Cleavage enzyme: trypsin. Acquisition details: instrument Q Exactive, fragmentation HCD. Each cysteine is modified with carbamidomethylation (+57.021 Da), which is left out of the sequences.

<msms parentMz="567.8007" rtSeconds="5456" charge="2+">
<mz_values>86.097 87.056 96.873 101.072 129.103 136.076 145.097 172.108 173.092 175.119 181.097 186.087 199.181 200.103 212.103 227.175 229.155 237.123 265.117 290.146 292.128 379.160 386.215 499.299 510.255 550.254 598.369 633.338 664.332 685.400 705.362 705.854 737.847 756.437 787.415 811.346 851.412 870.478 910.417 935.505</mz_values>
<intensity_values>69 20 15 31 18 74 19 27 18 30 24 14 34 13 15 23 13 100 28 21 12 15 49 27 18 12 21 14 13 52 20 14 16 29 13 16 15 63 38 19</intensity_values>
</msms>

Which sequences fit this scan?
- TYNASVIPNR	0.99

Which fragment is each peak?
- Imm-L/I, 86.10
- Imm-N, 87.06
- Imm-Y, 136.08
- y1, 175.12
- NA internal, 186.09
- PN internal, 212.10
- a2, 237.12
- b2, 265.12
- b3, 379.16
- y3, 386.22
- y4, 499.30
- y5, 598.37
- y6, 685.40
- y7, 756.44
- y8, 870.48

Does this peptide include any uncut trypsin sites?
There are none.

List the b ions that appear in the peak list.
b2 and b3.

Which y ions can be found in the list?
y1, y3, y4, y5, y6, y7 and y8.